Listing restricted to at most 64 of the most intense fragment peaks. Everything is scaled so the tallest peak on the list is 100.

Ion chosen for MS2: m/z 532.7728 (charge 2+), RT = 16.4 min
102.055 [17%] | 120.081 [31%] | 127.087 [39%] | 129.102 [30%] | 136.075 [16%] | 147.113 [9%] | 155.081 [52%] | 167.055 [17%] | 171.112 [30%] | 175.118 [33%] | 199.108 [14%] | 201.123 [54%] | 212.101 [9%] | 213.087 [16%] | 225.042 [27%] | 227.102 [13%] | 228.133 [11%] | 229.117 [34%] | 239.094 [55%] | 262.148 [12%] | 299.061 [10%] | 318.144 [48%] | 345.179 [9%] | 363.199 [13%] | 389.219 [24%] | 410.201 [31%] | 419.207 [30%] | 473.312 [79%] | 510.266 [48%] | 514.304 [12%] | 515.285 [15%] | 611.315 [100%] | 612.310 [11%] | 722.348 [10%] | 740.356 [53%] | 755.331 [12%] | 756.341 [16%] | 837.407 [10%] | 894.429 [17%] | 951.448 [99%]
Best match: LGGPETFTSR (prob. 0.99)
Chemical formula: C46H73N13O16
Calculated mass: 1063.5298 Da
Share of listed intensity explained: 58%
Protein match: Alpha-1,2-mannosidase, putative subfamily (AFUA_6G13760, Q4WLF0)
Location: 612-621
Precursor neutral mass: 1063.531 Da
Peak annotations: y5 at 611.315 | y9 at 951.448 | y6 at 740.356 | GP internal at 155.081 | y4 at 510.266 | GP-CO internal at 127.087 | y1 at 175.118 | immonium F at 120.081 | y7-H2O²⁺ at 410.201 | b2 at 171.112 | y7²⁺ at 419.207 | immonium E at 102.055 | y8 at 894.429 | PE-CO internal at 199.108 | y3 at 363.199 | PE internal at 227.102 | y2 at 262.148 | b3 at 228.133 | y6-H2O at 722.348 | y7 at 837.407 | GGP internal at 212.101

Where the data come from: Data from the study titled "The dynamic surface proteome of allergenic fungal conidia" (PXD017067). Digestion was done with trypsin. The measurements were made on Q Exactive.